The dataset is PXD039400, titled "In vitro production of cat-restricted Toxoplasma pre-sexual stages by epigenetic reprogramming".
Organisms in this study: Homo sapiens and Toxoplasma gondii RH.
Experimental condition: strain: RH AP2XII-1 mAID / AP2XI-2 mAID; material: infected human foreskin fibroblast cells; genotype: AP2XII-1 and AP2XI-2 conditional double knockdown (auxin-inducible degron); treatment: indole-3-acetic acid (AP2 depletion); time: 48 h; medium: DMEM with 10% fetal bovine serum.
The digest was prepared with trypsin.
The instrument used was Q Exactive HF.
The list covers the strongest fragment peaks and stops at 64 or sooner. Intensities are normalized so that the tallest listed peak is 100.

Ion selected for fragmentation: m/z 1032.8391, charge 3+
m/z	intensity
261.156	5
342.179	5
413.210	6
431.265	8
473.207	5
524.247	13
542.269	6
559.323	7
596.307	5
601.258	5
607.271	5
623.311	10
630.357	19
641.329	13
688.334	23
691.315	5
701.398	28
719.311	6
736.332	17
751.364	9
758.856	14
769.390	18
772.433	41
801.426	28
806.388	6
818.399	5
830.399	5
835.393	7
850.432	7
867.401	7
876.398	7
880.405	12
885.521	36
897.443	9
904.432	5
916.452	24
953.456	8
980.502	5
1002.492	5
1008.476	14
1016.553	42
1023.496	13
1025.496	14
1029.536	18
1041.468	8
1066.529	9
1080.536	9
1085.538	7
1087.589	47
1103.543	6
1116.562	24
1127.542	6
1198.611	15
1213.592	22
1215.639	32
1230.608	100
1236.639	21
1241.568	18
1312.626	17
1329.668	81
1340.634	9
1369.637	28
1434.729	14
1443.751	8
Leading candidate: EGLNQVQQQTDQFFSMQAMLAAAQAVNK
P(correct): 0.99
Next best: nothing close
Formula: C132H210N38O44S2
Mass error: +4.8 ppm
Cleavages seen: 16 of 27
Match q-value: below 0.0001
Measured neutral mass: 3095.495 Da
Assignments: [(261.156, "y2"), (342.179, "NQV internal"), (431.265, "y4"), (524.247, "b5-H2O"), (559.323, "y5"), (623.311, "b6-H2O"), (630.357, "y6"), (641.329, "b6"), (701.398, "y7"), (751.364, "b7-H2O"), (769.390, "b7"), (772.433, "y8"), (880.405, "b8-NH3"), (885.521, "y9"), (897.443, "b8"), (1008.476, "b9-NH3"), (1016.553, "y10"), (1025.496, "b9"), (1087.589, "y11"), (1198.611, "y12-NH3"), (1215.639, "y12"), (1241.568, "b11"), (1329.668, "y13-NH3"), (1369.637, "b12")]
Looks chimeric with: DFVM(ox)NLVNSLDIGNDNIR [z=2] - y6 688.334, b6 736.332, y7 801.426, y8 916.452, y9 1029.536, y10 1116.562, y11 1230.608